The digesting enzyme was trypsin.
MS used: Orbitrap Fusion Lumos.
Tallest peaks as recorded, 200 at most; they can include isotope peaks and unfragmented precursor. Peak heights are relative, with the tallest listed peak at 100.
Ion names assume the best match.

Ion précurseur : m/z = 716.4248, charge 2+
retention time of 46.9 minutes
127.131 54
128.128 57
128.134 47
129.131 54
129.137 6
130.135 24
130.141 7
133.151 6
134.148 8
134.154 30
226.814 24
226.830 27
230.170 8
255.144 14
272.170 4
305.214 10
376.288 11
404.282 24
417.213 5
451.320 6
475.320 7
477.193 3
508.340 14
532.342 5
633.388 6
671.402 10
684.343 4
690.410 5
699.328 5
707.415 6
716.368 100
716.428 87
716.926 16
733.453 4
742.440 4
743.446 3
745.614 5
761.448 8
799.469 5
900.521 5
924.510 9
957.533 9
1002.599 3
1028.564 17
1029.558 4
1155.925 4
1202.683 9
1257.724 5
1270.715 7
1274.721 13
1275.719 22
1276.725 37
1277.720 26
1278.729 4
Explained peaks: 451.320 [y1]; 508.340 [y2]; 671.402 [y3]; 742.440 [y4]; 799.469 [y5]; 900.521 [y6]; 957.533 [y7]; 1028.564 [y8]; 404.282 [b1]; 475.320 [b2]; 532.342 [b3]; 633.388 [b4]; 690.410 [b5]; 761.448 [b6]; 924.510 [b7]; 376.288 [a1]; 733.453 [a6]; 707.415 [prec-H2O²⁺]; 716.428 [prec²⁺]; 305.214 [cleaved tag]; 127.131 [reporter]; 128.128 [reporter]; 128.134 [reporter]; 129.131 [reporter]; 129.137 [reporter]; 130.135 [reporter]; 130.141 [reporter]; 133.151 [reporter]; 134.148 [reporter]; 134.154 [reporter]; 716.926 [prec²⁺ iso1]; 743.446 [y4 iso1]
Best match: [+304.2071]-VAGTGAYGK[+304.2071], probability 99%
Calculated monoisotopic mass: 1430.8379 Da | Mass error: -2.0 ppm | Matched intensity: 63% | Bond coverage: 8 of 8 | Observed mass: 1430.835 Da